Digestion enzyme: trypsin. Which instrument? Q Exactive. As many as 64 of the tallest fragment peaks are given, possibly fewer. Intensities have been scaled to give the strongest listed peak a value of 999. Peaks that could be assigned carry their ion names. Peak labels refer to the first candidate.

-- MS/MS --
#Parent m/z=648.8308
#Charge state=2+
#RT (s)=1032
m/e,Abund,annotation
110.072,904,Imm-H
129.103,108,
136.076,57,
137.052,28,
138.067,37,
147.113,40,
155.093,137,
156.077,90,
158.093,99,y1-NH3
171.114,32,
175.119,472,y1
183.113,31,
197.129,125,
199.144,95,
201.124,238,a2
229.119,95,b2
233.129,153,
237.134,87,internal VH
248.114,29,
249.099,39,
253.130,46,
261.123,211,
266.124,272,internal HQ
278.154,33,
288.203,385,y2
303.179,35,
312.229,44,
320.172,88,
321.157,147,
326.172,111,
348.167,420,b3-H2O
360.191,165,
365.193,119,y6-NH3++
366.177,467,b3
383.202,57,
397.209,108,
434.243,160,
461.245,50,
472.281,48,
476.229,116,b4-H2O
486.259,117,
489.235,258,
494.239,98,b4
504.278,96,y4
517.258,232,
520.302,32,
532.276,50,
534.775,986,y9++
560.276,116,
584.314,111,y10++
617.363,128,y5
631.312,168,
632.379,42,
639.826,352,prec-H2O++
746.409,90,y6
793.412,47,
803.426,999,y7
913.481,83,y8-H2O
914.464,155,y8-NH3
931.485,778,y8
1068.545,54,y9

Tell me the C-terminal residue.
R = arginine.

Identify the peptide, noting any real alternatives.
EVHQGELSELR (confident)

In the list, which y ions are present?
y1, y2, y4, y5, y6, y7, y8, y9 and y10.

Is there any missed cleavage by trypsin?
Missed cleavages: none.

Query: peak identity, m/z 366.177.
The signal at m/z 366.177 is annotated b3: the first 3 residues (EVH), charge 1+.

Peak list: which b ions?
b2, b3 and b4.